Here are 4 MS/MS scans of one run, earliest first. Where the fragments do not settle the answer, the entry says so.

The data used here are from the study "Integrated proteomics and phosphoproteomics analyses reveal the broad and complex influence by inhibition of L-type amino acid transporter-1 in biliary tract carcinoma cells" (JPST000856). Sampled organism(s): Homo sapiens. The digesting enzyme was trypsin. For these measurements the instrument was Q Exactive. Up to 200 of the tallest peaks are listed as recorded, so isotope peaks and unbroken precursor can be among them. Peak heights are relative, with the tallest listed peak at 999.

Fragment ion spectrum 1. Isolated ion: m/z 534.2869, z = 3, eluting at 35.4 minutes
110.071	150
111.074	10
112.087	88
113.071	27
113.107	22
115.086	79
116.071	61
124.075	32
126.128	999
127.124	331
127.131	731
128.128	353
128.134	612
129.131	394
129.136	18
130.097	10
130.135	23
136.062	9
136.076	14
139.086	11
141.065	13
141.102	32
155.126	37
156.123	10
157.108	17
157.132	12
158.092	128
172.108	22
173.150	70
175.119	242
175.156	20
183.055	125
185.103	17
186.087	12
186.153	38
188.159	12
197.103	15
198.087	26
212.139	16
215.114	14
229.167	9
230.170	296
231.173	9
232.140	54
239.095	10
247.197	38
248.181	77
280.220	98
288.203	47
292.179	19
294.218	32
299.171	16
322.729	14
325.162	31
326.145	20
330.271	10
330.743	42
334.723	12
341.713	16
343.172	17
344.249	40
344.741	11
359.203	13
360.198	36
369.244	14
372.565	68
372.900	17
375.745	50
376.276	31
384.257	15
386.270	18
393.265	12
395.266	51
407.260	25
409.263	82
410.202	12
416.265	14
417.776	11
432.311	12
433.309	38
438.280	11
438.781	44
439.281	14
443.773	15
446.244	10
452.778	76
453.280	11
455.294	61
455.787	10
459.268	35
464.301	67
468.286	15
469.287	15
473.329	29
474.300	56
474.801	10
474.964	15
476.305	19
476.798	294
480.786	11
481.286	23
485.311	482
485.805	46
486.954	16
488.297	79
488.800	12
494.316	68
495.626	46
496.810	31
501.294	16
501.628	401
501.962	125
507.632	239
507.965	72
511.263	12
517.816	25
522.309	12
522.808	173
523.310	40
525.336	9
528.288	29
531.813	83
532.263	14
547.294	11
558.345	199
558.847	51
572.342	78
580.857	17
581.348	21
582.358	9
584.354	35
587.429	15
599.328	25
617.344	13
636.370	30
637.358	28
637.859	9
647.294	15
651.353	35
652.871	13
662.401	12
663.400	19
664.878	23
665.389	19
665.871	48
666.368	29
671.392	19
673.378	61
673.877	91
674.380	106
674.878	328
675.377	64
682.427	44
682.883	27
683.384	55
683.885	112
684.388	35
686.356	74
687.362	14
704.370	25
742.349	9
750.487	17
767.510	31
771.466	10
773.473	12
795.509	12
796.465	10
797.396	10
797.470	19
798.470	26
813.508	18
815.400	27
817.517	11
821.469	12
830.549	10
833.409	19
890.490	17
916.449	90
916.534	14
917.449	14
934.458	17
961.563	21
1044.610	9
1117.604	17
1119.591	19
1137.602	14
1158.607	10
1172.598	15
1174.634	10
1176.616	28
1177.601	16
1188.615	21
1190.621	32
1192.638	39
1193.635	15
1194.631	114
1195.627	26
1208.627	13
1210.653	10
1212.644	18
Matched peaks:
112.087,immonium R-NH3
126.128,reporter
127.124,reporter
127.131,reporter
128.128,reporter
128.134,reporter
129.131,reporter
129.136,reporter
130.135,reporter
157.108,y1-H2O
158.092,y1-NH3
175.119,y1
215.114,y2-NH3
230.170,cleaved tag
231.173,cleaved tag 13C
232.140,y2
294.218,b1^2+
343.172,y3-NH3
344.741,b2^2+
360.198,y3
409.263,b3^2+
443.773,b4-H2O^2+
452.778,b4^2+
453.280,b4^2+ 13C
459.268,y4
488.297,b5^2+
488.800,b5^2+ 13C
501.628,p-H3PO4^3+
501.962,p-H3PO4^3+ 13C
522.808,b6-H3PO4^2+
523.310,b6-H3PO4^2+ 13C
528.288,p-H2O^3+
572.342,b7-H3PO4^2+
587.429,b1
599.328,y6-H3PO4
636.370,b8-H3PO4^2+
664.878,b9-H3PO4^2+
686.356,y7-H3PO4
687.362,y7-H3PO4 13C
815.400,y8-H3PO4
817.517,b3
916.449,y9-H3PO4
917.449,y9-H3PO4 13C
1044.610,b6-H3PO4
What it could be:
1. [+229.1629]-K[+229.1629]TESAS[+79.9663]VQGR - high, 99%
Chemical formula: C58[13C]8H116N17[15N]2O24P | Protein match: Ribosome-binding protein 1 (RRBP1, Q9P2E9)

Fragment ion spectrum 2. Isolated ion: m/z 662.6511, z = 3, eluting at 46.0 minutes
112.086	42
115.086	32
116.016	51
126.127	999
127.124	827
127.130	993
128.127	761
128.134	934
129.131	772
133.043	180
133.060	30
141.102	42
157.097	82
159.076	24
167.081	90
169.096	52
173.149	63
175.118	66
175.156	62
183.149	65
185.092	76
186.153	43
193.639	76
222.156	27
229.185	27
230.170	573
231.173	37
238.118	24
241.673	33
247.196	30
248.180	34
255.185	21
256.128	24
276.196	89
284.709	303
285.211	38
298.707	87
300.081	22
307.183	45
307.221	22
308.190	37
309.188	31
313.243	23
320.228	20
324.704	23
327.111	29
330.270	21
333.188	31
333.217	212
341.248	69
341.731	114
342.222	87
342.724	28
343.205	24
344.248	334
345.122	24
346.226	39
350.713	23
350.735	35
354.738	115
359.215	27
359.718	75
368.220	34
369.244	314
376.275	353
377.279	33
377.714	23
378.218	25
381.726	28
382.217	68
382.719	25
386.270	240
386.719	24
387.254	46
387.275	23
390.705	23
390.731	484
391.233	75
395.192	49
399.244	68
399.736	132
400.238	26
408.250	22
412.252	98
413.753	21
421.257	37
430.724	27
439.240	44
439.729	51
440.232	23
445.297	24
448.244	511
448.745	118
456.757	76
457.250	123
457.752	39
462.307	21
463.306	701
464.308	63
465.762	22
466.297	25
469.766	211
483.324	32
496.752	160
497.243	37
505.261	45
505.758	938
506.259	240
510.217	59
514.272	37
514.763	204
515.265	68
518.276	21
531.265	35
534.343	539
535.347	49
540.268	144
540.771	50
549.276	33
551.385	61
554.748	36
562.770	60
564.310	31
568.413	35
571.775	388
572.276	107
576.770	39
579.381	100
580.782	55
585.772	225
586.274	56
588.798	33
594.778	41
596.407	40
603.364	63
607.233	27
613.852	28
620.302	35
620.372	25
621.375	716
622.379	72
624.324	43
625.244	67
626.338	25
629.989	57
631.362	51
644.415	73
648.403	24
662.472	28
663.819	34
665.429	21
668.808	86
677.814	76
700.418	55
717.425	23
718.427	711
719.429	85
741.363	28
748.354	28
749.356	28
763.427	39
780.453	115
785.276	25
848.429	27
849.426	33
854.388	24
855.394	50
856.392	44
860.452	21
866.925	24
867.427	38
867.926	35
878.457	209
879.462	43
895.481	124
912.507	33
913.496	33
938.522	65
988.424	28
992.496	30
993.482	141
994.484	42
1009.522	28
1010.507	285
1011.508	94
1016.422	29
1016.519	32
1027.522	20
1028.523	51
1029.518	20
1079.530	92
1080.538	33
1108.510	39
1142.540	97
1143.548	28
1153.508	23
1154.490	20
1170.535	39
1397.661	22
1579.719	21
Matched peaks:
112.086,immonium R-NH3
126.127,reporter
127.124,reporter
127.130,reporter
128.127,reporter
128.134,reporter
129.131,reporter
133.043,immonium C(cam)
157.097,internal PS-CO
159.076,internal SA
167.081,internal PS-H2O
185.092,internal PS
193.639,b1^2+
230.170,cleaved tag
231.173,cleaved tag 13C
238.118,internal PSA-H2O
256.128,internal PSA
298.707,b3^2+
327.111,internal C[+57.0215]PS-H2O
333.217,b4-H3PO4^2+
345.122,internal C[+57.0215]PS
350.713,y5-H2O^2+
359.718,y5^2+
376.275,y1
377.279,y1 13C
386.270,b1
387.275,b1 13C
390.731,b5-H3PO4^2+
391.233,b5-H3PO4^2+ 13C
430.724,y6-H2O^2+
439.729,y6^2+
440.232,y6^2+ 13C
445.297,y2-H2O
448.244,b6-H3PO4^2+
448.745,b6-H3PO4^2+ 13C
463.306,y2
464.308,y2 13C
466.297,b2-NH3
483.324,b2
497.243,y7^2+
505.758,b7-H3PO4^2+
506.259,b7-H3PO4^2+ 13C
534.343,y3
535.347,y3 13C
554.748,b7^2+
568.413,a3
579.381,b3-NH3
585.772,b8-H3PO4^2+
586.274,b8-H3PO4^2+ 13C
596.407,b3
603.364,y4-H2O
621.375,y4
622.379,y4 13C
629.989,p-H3PO4^3+
665.429,b4-H3PO4
677.814,b10-H3PO4^2+
700.418,y5-H2O
718.427,y5
719.429,y5 13C
780.453,b5-H3PO4
860.452,y6-H2O
878.457,y6
879.462,y6 13C
895.481,b6-H3PO4
993.482,y7
994.484,y7 13C
1010.507,b7-H3PO4
1011.508,b7-H3PO4 13C
1108.510,y8
1170.535,b8-H3PO4
What it could be:
1. [+229.1629]-RPIS[+79.9663]DDDC[+57.0215]PSASK[+229.1629] - high, 99%
Chemical formula: C73[13C]8H135N20[15N]2O31PS | Protein match: E3 ubiquitin-protein ligase UHRF2 (UHRF2, Q96PU4)

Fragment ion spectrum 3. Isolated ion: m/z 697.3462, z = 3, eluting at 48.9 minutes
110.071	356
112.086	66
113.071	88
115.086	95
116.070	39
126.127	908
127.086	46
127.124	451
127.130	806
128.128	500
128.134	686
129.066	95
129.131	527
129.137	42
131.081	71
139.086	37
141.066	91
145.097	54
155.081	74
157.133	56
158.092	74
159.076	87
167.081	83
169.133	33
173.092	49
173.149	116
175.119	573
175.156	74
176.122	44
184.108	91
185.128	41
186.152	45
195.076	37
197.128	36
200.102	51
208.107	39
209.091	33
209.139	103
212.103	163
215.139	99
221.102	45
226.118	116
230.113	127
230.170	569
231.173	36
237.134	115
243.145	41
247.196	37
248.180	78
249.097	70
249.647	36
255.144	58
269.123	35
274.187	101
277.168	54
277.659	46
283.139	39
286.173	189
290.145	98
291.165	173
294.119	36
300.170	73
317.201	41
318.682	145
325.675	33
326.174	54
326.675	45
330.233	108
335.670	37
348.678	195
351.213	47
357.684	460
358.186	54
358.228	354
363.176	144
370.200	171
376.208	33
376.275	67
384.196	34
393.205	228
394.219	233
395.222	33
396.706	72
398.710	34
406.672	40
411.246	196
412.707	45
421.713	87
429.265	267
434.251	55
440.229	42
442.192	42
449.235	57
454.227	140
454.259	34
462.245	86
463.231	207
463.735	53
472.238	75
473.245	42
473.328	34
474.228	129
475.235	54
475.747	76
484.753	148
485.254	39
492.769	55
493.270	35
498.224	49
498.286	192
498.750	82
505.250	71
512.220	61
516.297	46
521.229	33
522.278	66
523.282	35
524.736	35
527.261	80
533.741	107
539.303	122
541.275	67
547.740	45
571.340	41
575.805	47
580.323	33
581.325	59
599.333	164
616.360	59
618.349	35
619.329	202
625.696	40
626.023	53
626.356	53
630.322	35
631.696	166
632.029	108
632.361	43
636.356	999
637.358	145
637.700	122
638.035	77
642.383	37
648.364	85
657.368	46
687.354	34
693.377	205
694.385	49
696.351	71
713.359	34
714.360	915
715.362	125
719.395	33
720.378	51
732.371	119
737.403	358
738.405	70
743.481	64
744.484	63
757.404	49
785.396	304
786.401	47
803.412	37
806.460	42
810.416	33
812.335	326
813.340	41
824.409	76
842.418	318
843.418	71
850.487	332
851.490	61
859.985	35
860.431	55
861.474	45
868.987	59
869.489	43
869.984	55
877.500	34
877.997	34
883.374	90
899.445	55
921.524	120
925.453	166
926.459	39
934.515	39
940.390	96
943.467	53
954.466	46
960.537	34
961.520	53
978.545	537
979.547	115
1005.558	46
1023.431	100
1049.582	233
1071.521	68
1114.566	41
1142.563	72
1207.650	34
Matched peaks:
110.071,immonium H
112.086,immonium R-NH3
126.127,reporter
127.124,reporter
127.130,reporter
128.128,reporter
128.134,reporter
129.066,internal AG
129.131,reporter
129.137,reporter
131.081,internal GT-CO
141.066,internal GT-H2O
145.097,internal TA-CO
155.081,internal TA-H2O
157.133,internal AL-CO
158.092,y1-NH3
159.076,internal GT
173.092,internal TA
175.119,y1
176.122,y1 13C
185.128,internal AL
197.128,internal LT-H2O
200.102,internal AGA
209.139,internal HV-CO
212.103,internal AGT-H2O
215.139,internal LT
226.118,internal PQ
230.113,internal AGT
230.170,cleaved tag
231.173,cleaved tag 13C
237.134,internal HV
274.187,y2
286.173,internal ALT
318.682,y5^2+
330.233,a1
358.228,b1
363.176,internal PQH
394.219,y3-NH3
395.222,y3-NH3 13C
411.246,y3
429.265,b2
462.245,internal PQHV
498.286,b3-H3PO4
522.278,y4-NH3
523.282,y4-NH3 13C
539.303,y4
599.333,b4-H3PO4
619.329,y5-NH3
636.356,y5
637.358,y5 13C
714.360,b5-H3PO4
715.362,b5-H3PO4 13C
719.395,y6-H2O
720.378,y6-NH3
737.403,y6
738.405,y6 13C
785.396,b6-H3PO4
786.401,b6-H3PO4 13C
812.335,b5
813.340,b5 13C
842.418,b7-H3PO4
843.418,b7-H3PO4 13C
850.487,y7
851.490,y7 13C
883.374,b6
921.524,y8
940.390,b7
943.467,b8-H3PO4
960.537,y9-H2O
961.520,y9-NH3
978.545,y9
979.547,y9 13C
1023.431,b8-H2O
1049.582,y10
1071.521,b10-H3PO4
1142.563,b11-H3PO4
1207.650,y12
What it could be:
1. [+229.1629]-QAS[+79.9663]TDAGTAGALTPQHVR - fairly high, 90%
2. [+229.1629]-QAST[+79.9663]DAGTAGALTPQHVR - very low, 10%
The site of the modification is ambiguous.
Chemical formula: C81[13C]4H142N26[15N]O32P | Protein match: Transcriptional coactivator YAP1 (YAP1, P46937)

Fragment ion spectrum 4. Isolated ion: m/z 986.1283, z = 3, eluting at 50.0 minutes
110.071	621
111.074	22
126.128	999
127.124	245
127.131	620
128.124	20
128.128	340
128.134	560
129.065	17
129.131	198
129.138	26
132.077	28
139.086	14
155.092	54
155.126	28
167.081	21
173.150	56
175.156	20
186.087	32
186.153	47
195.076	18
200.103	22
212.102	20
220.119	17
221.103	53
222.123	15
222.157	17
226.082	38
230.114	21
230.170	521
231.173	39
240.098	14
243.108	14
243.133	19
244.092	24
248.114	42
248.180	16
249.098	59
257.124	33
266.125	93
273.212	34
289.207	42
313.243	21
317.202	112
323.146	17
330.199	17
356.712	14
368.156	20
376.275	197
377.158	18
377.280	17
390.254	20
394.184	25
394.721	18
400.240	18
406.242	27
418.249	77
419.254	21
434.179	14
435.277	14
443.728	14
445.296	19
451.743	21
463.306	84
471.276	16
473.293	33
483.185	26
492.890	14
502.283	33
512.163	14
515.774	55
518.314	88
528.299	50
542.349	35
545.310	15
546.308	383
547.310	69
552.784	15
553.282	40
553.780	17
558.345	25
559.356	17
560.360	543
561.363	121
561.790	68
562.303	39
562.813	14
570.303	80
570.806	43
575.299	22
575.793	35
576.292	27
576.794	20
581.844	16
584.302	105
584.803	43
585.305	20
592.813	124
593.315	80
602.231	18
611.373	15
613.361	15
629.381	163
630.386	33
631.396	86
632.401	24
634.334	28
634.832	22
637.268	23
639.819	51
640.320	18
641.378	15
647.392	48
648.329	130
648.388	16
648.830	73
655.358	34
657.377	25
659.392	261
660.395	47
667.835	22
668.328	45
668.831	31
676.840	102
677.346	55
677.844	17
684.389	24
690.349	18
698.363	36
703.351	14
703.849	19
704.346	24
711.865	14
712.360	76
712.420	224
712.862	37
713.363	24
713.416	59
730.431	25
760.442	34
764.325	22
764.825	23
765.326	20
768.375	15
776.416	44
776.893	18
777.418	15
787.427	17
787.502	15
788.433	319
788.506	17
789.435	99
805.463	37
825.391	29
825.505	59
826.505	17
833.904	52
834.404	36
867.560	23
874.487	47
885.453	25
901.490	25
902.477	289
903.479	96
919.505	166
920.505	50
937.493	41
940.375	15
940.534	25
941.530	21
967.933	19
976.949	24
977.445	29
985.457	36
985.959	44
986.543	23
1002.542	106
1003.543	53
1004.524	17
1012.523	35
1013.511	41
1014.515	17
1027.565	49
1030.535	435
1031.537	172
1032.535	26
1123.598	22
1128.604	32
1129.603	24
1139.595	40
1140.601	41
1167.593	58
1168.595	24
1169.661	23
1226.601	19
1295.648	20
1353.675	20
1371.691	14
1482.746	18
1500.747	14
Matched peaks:
110.071,immonium H
111.074,immonium H 13C
126.128,reporter
127.124,reporter
127.131,reporter
128.124,reporter
128.128,reporter
128.134,reporter
129.065,internal GA
129.131,reporter
129.138,reporter
186.087,internal QG
200.103,internal AQ
212.102,internal TQ-H2O
226.082,internal EN-H2O
230.114,internal TQ
230.170,cleaved tag
231.173,cleaved tag 13C
243.108,internal NQ
243.133,internal IE
244.092,internal EN
257.124,internal QGA
266.125,internal QH
289.207,a1
317.202,b1
323.146,internal HQG
376.275,y1
377.280,y1 13C
390.254,a2
394.184,internal QHQ
400.240,b2-H2O
418.249,b2
419.254,b2 13C
445.296,y2-H2O
463.306,y2
518.314,a3
528.299,b3-H2O
542.349,y3-H2O
546.308,b3
547.310,b3 13C
560.360,y3
561.363,y3 13C
575.299,b8-H2O^2+
575.793,b8-NH3^2+
576.292,b8-NH3^2+ 13C
576.794,b8-NH3^2+ 13C2
584.302,b8^2+
584.803,b8^2+ 13C
585.305,b8^2+ 13C2
629.381,y4-H3PO4
630.386,y4-H3PO4 13C
631.396,a4
632.401,a4 13C
639.819,b9-NH3^2+
640.320,b9-NH3^2+ 13C
641.378,b4-H2O
648.329,b9^2+
648.830,b9^2+ 13C
659.392,b4
660.395,b4 13C
667.835,b10-H2O^2+
668.328,b10-NH3^2+
668.831,b10-NH3^2+ 13C
676.840,b10^2+
677.346,b10^2+ 13C
677.844,b10^2+ 13C2
703.351,b11-H2O^2+
703.849,b11-NH3^2+
704.346,b11-NH3^2+ 13C
712.360,b11^2+
712.862,b11^2+ 13C
713.363,b11^2+ 13C2
760.442,a5
776.416,y5-H3PO4
777.418,y5-H3PO4 13C
788.433,b5
789.435,b5 13C
825.391,b13-NH3^2+
833.904,b13^2+
834.404,b13^2+ 13C
874.487,a6
885.453,b6-NH3
902.477,b6
903.479,b6 13C
976.949,b16-NH3^2+
977.445,b16-NH3^2+ 13C
1002.542,a7
1003.543,a7 13C
1004.524,y7-H3PO4
1012.523,b7-H2O
1013.511,b7-NH3
1014.515,b7-NH3 13C
1030.535,b7
1031.537,b7 13C
1032.535,b7 13C2
1139.595,a8
1140.601,a8 13C
1167.593,b8
1168.595,b8 13C
1295.648,b9
What it could be:
1. [+229.1629]-STQIENQHQGAQDTSDLM[+15.9949]S[+79.9663]PSK[+229.1629] - medium, 75%
2. [+229.1629]-STQIENQHQGAQDTS[+79.9663]DLM[+15.9949]SPSK[+229.1629] - very low, 15%
3. [+229.1629]-STQIENQHQGAQDT[+79.9663]SDLM[+15.9949]SPSK[+229.1629] - very low, 10%
The site of the modification is ambiguous.
Protein match: Integrator complex subunit 10 (INTS10, Q9NVR2)